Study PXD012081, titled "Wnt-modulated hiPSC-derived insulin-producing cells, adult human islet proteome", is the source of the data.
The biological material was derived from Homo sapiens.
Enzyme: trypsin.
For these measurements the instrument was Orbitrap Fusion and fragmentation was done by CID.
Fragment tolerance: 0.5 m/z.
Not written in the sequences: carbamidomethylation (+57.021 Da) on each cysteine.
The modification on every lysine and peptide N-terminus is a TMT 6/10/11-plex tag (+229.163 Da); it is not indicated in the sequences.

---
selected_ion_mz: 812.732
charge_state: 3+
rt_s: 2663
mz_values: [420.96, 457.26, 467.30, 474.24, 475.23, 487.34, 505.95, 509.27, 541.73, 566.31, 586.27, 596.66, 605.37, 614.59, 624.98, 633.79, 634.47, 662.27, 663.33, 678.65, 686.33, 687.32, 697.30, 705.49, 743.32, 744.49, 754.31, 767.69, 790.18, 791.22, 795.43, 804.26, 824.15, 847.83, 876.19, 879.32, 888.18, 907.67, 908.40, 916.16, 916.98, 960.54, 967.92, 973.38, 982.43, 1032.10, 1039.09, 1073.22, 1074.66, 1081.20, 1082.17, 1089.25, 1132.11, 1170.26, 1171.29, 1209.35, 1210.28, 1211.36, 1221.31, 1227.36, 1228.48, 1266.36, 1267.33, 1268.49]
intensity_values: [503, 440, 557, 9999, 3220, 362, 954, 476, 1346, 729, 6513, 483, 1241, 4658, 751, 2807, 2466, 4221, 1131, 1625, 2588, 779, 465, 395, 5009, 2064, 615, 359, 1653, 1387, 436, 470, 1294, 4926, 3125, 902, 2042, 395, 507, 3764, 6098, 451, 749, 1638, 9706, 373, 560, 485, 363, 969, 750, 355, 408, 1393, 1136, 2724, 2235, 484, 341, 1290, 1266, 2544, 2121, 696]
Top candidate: GASGP[Oxidation]AGPP[Oxidation]GAQGPP[Oxidation]GLQGMP[Oxidation]GER, medium, 65%
Observed mass: 2435.174 Da
Assignments: y4+ at 474.24, b20++ or a10+ at 982.43, b7+ at 743.32, y17++ at 847.83, y12++ at 614.59, y6+ at 662.27, b19++ at 916.16, y4+ isotope at 475.23, y18++ at 876.19, b13++ at 633.79, b12+ at 1209.35, b6+ at 686.33, b13+ at 1266.36, b12+ isotope at 1210.28, b13+ isotope at 1267.33, b7+ isotope at 744.49, b18++ at 888.18, y7+ at 790.18, y13++ at 678.65, y11+ at 1170.26, b17++ at 824.15, y12+ at 1227.36, y11+ isotope at 1171.29, y6+ isotope at 663.33, b11+ at 1081.20, b6+ isotope at 687.32, b11+ isotope at 1082.17, y20++ at 967.92, y10+ at 1073.22, y9+ at 960.54